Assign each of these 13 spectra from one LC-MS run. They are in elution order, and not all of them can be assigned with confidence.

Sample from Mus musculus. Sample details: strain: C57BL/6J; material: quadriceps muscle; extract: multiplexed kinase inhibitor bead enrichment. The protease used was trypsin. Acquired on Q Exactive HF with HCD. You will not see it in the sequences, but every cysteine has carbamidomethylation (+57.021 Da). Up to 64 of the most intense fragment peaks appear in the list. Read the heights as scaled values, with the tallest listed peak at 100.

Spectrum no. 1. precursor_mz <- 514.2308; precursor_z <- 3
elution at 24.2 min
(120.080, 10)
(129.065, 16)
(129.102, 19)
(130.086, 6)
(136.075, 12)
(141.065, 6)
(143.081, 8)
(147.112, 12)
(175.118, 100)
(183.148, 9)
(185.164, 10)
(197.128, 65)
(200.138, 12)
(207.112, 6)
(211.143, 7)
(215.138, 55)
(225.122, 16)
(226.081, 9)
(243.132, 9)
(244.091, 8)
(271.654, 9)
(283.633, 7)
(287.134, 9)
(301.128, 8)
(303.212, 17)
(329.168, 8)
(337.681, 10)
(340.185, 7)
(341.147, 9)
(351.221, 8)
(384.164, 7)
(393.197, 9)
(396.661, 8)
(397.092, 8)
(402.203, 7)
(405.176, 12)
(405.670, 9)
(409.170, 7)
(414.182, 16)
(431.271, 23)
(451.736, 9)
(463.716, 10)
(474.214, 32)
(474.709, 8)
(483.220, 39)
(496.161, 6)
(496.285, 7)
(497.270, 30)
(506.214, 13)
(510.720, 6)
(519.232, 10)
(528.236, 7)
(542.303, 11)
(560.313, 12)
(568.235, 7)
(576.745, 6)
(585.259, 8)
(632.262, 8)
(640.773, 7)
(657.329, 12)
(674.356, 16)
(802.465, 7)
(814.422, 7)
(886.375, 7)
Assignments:
mz,ion
175.118,y1
303.212,y2
431.271,y3
560.313,y4
674.356,y5
337.681,y5 2+
402.203,y6 2+
451.736,y7 2+
528.236,y8 2+
585.259,y9 2+
243.132,b2
542.303,y4-H2O
271.654,y4-H2O 2+
657.329,y5-NH3
329.168,y5-NH3 2+
393.197,y6-H2O 2+
519.232,y8-H2O 2+
576.745,y9-NH3 2+
640.773,y10-H2O 2+
225.122,b2-H2O
215.138,a2
226.081,internal EN-H2O
244.091,internal EN
397.092,internal ENE(al)
496.161,internal ENE(al)V
Leading candidate: ELENEVENEQKR and an aluminium ion in place of three protons (+23.958 Da), position not fixed by the fragments [probable, 90%]

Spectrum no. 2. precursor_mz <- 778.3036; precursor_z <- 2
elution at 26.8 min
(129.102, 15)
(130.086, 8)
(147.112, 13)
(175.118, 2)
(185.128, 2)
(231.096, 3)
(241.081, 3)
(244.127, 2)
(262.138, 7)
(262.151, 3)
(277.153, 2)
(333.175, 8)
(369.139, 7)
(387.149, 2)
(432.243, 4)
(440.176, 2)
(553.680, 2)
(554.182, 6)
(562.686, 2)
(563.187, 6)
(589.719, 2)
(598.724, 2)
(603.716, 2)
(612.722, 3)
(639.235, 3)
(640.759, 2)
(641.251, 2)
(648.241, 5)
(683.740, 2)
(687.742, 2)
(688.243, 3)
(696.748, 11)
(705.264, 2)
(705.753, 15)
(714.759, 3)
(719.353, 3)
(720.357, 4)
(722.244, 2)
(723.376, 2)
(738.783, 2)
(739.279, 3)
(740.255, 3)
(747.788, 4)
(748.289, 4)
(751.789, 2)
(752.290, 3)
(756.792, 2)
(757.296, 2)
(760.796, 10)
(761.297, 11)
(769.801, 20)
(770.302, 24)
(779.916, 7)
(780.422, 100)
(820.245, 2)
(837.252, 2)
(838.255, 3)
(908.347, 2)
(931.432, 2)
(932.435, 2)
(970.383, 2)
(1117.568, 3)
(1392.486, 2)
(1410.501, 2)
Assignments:
mz,ion
147.112,y1
262.138,y2
333.175,y3
432.243,y4
719.353,y7
931.432,y9
387.149,b3
837.252,b7
129.102,y1-H2O
130.086,y1-NH3
244.127,y2-H2O
705.264,y13-NH3 2+
241.081,b2-H2O
369.139,b3-H2O
440.176,b4-H2O
231.096,a2
932.435,y9 13C
Leading candidate: EEQAEPDGTEVADK plus a calcium ion in place of two protons (+37.947 Da), site not determined [probable, 90%]

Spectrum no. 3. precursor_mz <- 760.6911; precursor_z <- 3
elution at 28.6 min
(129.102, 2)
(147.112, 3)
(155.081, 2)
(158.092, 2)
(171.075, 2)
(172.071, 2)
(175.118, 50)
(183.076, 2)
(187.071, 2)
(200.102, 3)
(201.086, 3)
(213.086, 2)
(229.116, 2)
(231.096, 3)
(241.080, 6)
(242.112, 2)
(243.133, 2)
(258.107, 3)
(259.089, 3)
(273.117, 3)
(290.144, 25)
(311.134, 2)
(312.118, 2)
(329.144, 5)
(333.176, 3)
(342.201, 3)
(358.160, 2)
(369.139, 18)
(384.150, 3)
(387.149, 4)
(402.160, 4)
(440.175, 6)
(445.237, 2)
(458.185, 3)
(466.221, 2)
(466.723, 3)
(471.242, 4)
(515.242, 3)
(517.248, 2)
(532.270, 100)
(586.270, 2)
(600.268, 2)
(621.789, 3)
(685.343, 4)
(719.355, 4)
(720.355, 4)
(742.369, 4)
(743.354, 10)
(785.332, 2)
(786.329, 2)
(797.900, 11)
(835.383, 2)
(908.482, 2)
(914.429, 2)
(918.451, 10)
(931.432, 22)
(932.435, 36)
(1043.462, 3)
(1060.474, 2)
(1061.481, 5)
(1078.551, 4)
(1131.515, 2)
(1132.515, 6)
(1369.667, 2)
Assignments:
mz,ion
147.112,y1
445.237,y5
908.482,y10
1078.551,y12
685.343,y15 2+
797.900,y18 2+
918.451,y21 2+
187.071,b2
129.102,y1-H2O
273.117,a3
Leading candidate: GENGSP(ox)GAPGAPGHP(ox)GPP(ox)GPVGPSGK [unlikely, 35%] / another sequence or form [likely, 65%]

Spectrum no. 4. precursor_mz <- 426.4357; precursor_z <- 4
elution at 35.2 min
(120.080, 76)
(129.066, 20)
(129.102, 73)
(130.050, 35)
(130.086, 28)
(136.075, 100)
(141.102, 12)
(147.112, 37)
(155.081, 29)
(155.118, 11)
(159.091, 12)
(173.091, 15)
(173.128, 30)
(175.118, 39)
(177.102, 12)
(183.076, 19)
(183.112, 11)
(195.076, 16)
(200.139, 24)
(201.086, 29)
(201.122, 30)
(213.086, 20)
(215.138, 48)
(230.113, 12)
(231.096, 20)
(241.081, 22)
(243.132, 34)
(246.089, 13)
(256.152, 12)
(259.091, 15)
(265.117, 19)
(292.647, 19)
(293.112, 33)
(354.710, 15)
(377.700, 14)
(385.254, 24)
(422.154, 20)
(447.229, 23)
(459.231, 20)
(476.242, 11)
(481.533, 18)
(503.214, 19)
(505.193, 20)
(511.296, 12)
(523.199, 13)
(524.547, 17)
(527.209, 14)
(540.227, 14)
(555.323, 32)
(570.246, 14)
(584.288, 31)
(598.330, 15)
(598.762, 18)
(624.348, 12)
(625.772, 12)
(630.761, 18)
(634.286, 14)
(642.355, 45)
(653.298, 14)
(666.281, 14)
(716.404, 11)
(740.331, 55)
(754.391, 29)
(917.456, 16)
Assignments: no ion series assigned
Leading candidate: none found

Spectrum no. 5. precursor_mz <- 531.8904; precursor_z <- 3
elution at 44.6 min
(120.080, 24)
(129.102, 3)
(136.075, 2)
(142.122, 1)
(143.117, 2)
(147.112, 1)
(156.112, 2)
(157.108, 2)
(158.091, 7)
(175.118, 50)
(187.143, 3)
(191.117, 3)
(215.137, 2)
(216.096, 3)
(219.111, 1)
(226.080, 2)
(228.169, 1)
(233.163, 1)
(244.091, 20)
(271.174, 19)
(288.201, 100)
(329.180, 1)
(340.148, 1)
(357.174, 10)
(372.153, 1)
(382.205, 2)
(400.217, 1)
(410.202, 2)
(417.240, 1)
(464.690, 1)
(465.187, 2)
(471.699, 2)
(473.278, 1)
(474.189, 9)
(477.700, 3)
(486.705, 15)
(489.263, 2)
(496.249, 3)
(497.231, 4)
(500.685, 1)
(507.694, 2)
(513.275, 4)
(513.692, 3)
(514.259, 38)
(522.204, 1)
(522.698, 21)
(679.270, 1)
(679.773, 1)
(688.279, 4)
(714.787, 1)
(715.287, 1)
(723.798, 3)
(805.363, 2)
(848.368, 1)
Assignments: no ion series assigned
Leading candidate: no reliable match

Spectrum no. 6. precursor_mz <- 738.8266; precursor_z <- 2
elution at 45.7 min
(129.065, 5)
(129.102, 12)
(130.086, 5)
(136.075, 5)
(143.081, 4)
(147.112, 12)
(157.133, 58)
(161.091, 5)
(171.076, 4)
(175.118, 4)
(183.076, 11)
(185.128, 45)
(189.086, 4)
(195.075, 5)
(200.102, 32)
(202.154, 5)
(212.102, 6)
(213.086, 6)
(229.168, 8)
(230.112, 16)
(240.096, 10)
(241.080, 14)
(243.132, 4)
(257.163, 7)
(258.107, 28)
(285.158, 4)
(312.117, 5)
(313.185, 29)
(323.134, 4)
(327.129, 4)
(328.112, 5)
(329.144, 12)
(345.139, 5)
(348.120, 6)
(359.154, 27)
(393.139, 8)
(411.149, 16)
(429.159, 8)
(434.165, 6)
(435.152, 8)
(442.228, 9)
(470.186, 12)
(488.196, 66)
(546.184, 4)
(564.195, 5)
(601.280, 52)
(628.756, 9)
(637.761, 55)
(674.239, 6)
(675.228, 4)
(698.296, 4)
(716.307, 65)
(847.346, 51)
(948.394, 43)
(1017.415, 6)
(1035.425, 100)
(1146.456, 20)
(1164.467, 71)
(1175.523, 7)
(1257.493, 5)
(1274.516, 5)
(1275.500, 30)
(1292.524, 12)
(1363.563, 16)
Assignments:
mz,ion
147.112,y1
359.154,y3
488.196,y4
601.280,y5
716.307,y6
847.346,y7
948.394,y8
1035.425,y9
1164.467,y10
1292.524,y11
1363.563,y12
185.128,b2
313.185,b3
442.228,b4
129.102,y1-H2O
130.086,y1-NH3
470.186,y4-H2O
698.296,y6-H2O
1017.415,y9-H2O
1146.456,y10-H2O
1274.516,y11-H2O
1275.500,y11-NH3
637.761,y11-H2O 2+
157.133,a2
161.091,internal ST-CO
171.076,internal ST-H2O
189.086,internal ST
200.102,internal AQ
230.112,internal QE-CO
240.096,internal QE-H2O
243.132,internal IE
258.107,internal QE
327.129,internal QES-H2O
329.144,internal AQE
345.139,internal QES
348.120,internal TMD
435.152,internal STMD
Leading candidate: LAQESTMDIEN(-nh3)DK [likely, 75%] / another sequence or form [unlikely, 25%]

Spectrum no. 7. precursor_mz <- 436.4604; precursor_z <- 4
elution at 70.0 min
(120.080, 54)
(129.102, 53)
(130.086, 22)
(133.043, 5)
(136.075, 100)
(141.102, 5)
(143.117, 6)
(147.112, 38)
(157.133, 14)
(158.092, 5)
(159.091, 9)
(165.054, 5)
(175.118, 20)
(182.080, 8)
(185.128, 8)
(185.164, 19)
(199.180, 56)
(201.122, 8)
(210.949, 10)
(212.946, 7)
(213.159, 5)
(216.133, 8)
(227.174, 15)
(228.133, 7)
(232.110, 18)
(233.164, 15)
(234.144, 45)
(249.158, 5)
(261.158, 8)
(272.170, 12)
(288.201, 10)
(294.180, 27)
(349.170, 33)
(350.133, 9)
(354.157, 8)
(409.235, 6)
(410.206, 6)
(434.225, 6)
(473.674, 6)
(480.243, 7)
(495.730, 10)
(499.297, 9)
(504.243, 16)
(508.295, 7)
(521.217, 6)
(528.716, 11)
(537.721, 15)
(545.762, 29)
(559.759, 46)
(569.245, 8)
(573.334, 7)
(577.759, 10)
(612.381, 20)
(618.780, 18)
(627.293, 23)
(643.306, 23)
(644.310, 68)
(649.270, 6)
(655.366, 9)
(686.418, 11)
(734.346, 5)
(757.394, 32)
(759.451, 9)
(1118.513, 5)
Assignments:
mz,ion
147.112,y1
234.144,y2
349.170,y3
537.721,y9 2+
213.159,b2
1118.513,b11
129.102,y1-H2O
130.086,y1-NH3
216.133,y2-H2O
528.716,y9-H2O 2+
185.164,a2
136.075,immonium Y
Leading candidate: VLNASAIPEGQYIDSK and a calcium ion in place of two protons (+37.947 Da), position not fixed by the fragments [possible, 40%] / another sequence or form [possible, 60%]

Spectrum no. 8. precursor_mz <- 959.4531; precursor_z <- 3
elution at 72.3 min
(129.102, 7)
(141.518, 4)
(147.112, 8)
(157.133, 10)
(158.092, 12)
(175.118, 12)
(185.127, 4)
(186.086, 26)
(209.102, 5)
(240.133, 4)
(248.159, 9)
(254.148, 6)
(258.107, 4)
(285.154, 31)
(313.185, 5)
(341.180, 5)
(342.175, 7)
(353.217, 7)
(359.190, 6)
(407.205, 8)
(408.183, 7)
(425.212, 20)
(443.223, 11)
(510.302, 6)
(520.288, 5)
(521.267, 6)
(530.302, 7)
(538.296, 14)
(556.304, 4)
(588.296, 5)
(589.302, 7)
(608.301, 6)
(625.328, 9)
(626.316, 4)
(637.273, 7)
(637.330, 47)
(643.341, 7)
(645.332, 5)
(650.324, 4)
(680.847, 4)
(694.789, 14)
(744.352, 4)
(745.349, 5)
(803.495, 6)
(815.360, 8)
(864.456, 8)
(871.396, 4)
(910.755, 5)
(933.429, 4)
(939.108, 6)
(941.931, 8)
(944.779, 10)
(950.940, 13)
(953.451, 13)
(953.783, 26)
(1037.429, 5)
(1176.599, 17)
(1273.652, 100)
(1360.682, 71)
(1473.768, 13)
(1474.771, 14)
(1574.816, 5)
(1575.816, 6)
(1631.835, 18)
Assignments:
mz,ion
147.112,y1
248.159,y2
803.495,y7
1176.599,y10
185.127,b2
313.185,b3
650.324,b6
694.789,b12 2+
815.360,b14 2+
1037.429,b18 2+
129.102,y1-H2O
157.133,a2
953.451,prec-H2O 3+
953.783,prec-NH3 3+
Leading candidate: ALQEAHQQTLDDLQAEEDKVNTLTK with a calcium ion in place of two protons (+37.947 Da) (unlocalised) [possible, 40%] / another sequence or form [possible, 60%]

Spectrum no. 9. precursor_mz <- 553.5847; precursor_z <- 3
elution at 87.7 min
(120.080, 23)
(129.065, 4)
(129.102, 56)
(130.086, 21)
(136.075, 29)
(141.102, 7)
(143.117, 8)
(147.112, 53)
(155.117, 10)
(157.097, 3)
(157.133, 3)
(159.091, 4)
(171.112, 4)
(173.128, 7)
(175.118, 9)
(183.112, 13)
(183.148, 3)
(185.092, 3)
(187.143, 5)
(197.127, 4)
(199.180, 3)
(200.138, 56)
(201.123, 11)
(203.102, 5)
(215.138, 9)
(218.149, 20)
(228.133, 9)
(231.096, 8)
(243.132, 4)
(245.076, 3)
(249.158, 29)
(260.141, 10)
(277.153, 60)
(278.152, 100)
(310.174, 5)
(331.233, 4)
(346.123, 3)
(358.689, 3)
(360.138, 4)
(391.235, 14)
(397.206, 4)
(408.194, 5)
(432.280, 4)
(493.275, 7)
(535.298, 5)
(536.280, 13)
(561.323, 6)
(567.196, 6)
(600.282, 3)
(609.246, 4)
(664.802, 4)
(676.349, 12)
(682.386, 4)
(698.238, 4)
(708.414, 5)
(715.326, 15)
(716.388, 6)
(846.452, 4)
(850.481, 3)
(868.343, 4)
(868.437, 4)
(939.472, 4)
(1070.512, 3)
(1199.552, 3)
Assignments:
mz,ion
147.112,y1
218.149,y2
331.233,y3
432.280,y4
561.323,y5
676.349,y6
846.452,y8
228.133,b2
129.102,y1-H2O
130.086,y1-NH3
201.123,y2-NH3
200.138,a2
346.123,internal DET
Leading candidate: NLTEEMAGLDETIAK, carrying an aluminium ion in place of three protons (+23.958 Da) at an undetermined site [probable, 90%]

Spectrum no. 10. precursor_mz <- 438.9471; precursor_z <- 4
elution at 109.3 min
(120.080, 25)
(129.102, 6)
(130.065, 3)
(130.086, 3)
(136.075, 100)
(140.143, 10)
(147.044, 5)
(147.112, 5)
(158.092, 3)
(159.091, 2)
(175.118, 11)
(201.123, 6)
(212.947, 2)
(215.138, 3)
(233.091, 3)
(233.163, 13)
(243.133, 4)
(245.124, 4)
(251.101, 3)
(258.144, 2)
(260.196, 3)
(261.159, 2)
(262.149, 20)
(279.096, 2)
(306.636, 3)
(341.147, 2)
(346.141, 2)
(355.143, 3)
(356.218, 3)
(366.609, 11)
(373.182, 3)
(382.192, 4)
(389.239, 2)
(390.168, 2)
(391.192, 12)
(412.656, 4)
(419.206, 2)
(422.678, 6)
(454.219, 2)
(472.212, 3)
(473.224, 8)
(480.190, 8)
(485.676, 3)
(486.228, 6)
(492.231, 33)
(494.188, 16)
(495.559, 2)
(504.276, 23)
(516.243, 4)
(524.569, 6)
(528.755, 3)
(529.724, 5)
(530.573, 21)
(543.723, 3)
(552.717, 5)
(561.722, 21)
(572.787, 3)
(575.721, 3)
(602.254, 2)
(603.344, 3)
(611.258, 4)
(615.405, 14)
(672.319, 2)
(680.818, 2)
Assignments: no ion series assigned
Leading candidate: no reliable match

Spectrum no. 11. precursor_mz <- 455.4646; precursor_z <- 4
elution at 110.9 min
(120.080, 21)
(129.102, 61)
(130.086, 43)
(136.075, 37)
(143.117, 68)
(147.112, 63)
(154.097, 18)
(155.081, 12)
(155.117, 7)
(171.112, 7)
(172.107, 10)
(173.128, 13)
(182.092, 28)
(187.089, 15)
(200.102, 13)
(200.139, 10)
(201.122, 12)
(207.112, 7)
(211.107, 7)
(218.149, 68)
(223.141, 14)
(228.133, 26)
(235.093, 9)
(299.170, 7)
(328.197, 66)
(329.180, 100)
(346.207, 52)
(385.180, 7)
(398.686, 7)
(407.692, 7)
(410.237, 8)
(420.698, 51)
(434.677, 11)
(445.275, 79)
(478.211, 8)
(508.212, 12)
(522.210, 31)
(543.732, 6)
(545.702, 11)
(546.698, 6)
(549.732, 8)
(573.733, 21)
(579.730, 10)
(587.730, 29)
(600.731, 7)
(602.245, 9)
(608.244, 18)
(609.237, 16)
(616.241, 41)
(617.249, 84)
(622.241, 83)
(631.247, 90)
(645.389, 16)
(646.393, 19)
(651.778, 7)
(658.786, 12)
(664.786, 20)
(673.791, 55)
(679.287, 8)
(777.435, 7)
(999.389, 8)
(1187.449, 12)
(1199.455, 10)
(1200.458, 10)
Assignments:
mz,ion
147.112,y1
218.149,y2
346.207,y3
445.275,y4
223.141,y4 2+
645.389,y6
171.112,b2
129.102,y1-H2O
130.086,y1-NH3
200.139,y2-H2O
201.122,y2-NH3
328.197,y3-H2O
329.180,y3-NH3
522.210,y9-NH3 2+
143.117,a2
299.170,internal VQA
136.075,immonium Y
Leading candidate: GIYNTPLDMMSIVQAK + a calcium ion in place of two protons (+37.947 Da) (site open) [possible, 40%] / another sequence or form [possible, 60%]

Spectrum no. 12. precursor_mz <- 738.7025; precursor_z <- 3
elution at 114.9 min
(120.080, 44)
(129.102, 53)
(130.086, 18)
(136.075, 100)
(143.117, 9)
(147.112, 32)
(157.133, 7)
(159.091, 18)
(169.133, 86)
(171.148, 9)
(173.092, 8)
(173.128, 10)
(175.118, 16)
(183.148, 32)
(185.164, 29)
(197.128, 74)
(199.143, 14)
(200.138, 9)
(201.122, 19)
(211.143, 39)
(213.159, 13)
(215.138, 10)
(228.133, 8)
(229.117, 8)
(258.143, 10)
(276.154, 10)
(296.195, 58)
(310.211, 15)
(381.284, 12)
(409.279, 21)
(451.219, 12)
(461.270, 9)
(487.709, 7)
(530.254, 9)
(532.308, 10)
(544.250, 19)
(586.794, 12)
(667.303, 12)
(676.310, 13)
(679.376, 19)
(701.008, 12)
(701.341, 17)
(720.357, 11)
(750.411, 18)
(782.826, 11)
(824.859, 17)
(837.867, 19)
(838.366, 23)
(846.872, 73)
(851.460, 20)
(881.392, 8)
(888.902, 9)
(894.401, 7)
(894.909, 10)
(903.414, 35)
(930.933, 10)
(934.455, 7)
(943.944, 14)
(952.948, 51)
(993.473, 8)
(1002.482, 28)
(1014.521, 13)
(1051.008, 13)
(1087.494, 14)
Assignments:
mz,ion
147.112,y1
461.270,y4
532.308,y5
679.376,y6
750.411,y7
851.460,y8
1014.521,y9
846.872,y15 2+
903.414,y16 2+
952.948,y17 2+
1002.482,y18 2+
1051.008,y19 2+
701.008,y19 3+
211.143,b2
310.211,b3
409.279,b4
1087.494,b10
129.102,y1-H2O
130.086,y1-NH3
258.143,y5-NH3 2+
837.867,y15-H2O 2+
838.366,y15-NH3 2+
894.401,y16-H2O 2+
943.944,y17-H2O 2+
993.473,y18-H2O 2+
183.148,a2
381.284,a4
169.133,internal PV-CO
171.148,internal VV-CO
173.092,internal TA
185.164,internal VL-CO
197.128,internal PV
199.143,internal VV
200.138,internal NI-CO
213.159,internal VL
228.133,internal NI
296.195,internal PVV
120.080,immonium F
136.075,immonium Y
701.341,y19 3+ 13C
894.909,y16-H2O 2+ 13C
Leading candidate: IPVVLPEDEGIYTAFASNIK plus a calcium ion in place of two protons (+37.947 Da), site not determined [probable, 90%]

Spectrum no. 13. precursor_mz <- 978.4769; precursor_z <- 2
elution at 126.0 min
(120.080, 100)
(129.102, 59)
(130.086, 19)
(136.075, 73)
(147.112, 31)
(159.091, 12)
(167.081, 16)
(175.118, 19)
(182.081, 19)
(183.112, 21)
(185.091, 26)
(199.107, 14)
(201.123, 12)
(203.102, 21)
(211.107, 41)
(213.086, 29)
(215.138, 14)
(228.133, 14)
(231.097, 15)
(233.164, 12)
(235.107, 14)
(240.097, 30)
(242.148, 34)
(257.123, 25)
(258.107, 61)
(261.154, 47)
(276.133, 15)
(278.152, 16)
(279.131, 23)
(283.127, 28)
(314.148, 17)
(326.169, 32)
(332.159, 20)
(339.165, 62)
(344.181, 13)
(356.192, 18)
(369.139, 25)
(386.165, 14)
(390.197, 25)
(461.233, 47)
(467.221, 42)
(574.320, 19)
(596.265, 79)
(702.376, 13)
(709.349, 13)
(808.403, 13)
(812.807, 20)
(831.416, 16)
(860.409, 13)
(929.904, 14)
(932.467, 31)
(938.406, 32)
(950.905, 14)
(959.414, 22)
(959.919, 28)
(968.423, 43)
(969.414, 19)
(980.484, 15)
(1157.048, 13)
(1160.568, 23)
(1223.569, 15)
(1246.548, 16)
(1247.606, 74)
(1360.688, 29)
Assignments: no ion series assigned
Leading candidate: unidentified